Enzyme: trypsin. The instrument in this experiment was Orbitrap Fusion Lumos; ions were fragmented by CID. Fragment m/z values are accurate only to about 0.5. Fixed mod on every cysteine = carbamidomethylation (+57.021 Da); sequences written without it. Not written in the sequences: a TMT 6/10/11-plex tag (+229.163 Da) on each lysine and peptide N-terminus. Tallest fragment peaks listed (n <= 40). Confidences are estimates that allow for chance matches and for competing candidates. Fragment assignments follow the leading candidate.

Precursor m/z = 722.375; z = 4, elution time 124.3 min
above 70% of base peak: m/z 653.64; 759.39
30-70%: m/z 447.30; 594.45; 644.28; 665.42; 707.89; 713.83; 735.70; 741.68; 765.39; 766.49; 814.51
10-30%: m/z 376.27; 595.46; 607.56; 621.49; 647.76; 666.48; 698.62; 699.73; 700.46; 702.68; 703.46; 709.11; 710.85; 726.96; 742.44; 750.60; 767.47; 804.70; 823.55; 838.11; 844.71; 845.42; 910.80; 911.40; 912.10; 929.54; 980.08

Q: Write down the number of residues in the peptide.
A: Residue count: 23.

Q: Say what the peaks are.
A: {"376.27": "y1", "447.30": "y2", "594.45": "y3", "595.46": "y3 M+1", "621.49": "b9++", "653.64": "b17+++", "665.42": "y4", "666.48": "y4 M+1", "707.89": "b18+++", "713.83": "y12++", "741.68": "b19+++ or y13++", "765.39": "b20+++", "766.49": "y5", "767.47": "y5 M+1", "823.55": "y14++", "929.54": "y6"}

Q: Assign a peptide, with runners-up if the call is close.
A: YNLIAVSNHYGGMGGGHYTAFAK (0.99)

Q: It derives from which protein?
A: Ubiquitin carboxyl-terminal hydrolase 15 (USP15, Q9Y4E8), residues 875 to 897.

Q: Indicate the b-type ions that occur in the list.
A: b9, b17, b18 and b20.

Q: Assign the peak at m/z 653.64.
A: Assignment for m/z 653.64: b17+++, i.e. the first 17 residues (YNLIAVSNHYGGMGGGH), charge 3+.

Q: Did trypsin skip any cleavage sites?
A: None present.